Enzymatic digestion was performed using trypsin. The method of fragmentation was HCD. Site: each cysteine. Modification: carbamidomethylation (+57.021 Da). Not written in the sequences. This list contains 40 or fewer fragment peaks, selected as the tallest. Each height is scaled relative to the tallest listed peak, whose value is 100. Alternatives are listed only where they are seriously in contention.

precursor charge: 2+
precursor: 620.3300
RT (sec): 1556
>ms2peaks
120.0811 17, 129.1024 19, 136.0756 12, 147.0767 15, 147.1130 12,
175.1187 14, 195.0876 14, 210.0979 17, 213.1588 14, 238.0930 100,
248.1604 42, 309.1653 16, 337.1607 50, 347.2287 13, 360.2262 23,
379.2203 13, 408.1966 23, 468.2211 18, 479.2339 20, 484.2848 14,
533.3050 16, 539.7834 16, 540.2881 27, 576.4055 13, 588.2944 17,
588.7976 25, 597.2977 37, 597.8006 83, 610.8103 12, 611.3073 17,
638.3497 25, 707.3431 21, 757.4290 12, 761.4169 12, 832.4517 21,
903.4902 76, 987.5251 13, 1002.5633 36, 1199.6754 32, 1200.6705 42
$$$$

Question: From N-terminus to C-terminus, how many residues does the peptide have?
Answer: Residues: 11.

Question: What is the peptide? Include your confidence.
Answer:
- [Carbamyl]-GHVAALDWVTK	99%

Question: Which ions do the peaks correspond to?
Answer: b2 = 238.0930 | y8 = 903.4902 | b3 = 337.1607 | y2 = 248.1604 | y9 = 1002.5633 | b4 = 408.1966 | y7 = 832.4517 | b7 = 707.3431 | b5 = 479.2339 | y1-H2O = 129.1024 | a2 = 210.0979 | y4 = 533.3050 | a3 = 309.1653 | y3 = 347.2287 | y6 = 761.4169 | y1 = 147.1130

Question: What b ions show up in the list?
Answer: b2, b3, b4, b5 and b7.